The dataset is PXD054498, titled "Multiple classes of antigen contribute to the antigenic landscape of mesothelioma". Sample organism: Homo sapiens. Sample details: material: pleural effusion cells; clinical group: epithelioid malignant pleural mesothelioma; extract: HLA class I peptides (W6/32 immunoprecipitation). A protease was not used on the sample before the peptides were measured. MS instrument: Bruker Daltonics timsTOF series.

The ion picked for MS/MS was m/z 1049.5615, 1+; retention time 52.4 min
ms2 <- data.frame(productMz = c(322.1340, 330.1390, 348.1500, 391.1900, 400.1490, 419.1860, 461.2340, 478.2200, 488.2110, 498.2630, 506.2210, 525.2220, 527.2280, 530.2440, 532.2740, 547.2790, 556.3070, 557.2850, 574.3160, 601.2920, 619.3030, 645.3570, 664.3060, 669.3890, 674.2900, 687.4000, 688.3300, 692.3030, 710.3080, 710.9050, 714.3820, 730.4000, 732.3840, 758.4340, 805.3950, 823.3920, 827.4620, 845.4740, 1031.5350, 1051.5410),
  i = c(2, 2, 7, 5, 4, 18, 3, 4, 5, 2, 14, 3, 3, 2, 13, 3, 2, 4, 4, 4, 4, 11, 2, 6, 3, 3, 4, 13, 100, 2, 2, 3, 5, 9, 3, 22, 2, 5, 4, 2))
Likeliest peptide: IIIPSYASW
Match confidence: very strong
Modified residues: none; Chemical formula: C52H76N10O13; Calculated mass: 1048.5593 Da; Intensity explained: 68%; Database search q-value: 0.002; Protein match: SWI/SNF complex subunit SMARCC1 (SMARCC1, Q92922); Location: 449-457; Protein's organism: Homo sapiens; Observed mass: 1048.554 Da; Residues the ladder does not order: P4-Y6
Labelled peaks: 710.31 (y6) | 823.39 (y7) | 687.40 (b6) | 758.43 (b7) | 845.47 (b8) | 692.30 (y6-H2O) | 669.39 (b6-H2O) | 827.46 (b8-H2O) | 1031.54 (precursor-H2O) | 322.13 (SYA internal) | 330.14 (PSY-H2O internal) | 348.15 (PSY internal) | 419.19 (PSYA internal) | 461.23 (IPSY internal) | 506.22 (PSYAS internal)